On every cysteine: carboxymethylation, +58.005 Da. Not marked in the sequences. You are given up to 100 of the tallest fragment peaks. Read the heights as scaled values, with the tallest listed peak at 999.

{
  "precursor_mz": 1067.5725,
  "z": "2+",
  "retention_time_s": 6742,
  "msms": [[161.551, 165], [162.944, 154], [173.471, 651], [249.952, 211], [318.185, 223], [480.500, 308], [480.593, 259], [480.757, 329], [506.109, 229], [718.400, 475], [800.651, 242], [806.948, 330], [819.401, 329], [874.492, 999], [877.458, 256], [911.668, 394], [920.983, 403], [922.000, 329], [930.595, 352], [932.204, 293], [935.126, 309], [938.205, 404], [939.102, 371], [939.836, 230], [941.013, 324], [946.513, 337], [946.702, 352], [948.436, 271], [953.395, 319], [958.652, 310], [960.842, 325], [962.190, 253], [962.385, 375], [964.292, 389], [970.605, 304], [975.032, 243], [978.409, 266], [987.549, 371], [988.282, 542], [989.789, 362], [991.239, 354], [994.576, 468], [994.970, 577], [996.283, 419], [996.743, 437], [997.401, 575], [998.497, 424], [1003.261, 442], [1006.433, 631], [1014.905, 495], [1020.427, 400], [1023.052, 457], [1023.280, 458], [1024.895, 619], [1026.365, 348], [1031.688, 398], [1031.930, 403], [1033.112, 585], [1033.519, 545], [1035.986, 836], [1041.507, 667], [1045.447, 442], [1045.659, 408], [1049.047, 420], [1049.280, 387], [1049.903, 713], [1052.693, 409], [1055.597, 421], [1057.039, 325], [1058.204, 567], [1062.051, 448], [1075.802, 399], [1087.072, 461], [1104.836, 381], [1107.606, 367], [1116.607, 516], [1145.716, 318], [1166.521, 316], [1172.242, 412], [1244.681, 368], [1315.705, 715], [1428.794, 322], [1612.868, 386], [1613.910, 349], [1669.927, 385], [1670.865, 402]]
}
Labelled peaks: y6 at 718.400; y8 +GV at 874.492; y9 +L at 987.549; y10 +E at 1116.607; y11 +Q at 1244.681; y12 +A at 1315.705; y13 +L at 1428.794; y15 +PS at 1612.868; y15++ at 806.948; y16 +G at 1669.927; b3 +GFL at 318.185
Proposed peptides:
#1 GFLFGPSLAQELGVGCVLIR - highly likely
Modified residues: only the fixed ones; Calculated monoisotopic mass: 2133.1292 Da; Precursor error: +0.6 ppm; Intensity explained: 15%; Cleavages seen: 10 of 19; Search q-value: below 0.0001; Species: Mus musculus; Neutral mass: 2133.130 Da

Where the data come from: The sample was taken from Mus musculus. Sorted naive CD4+ T cells lysed in RIPA, run into a stacking gel band, reduced, alkylated, trypsin digested; nanoLC (C18, 3 h gradient) on Orbitrap Fusion, HCD. Experimental condition: material: CD4+ T cells. Peptides were produced with trypsin as the protease. Measurements were performed with Orbitrap Fusion as the instrument.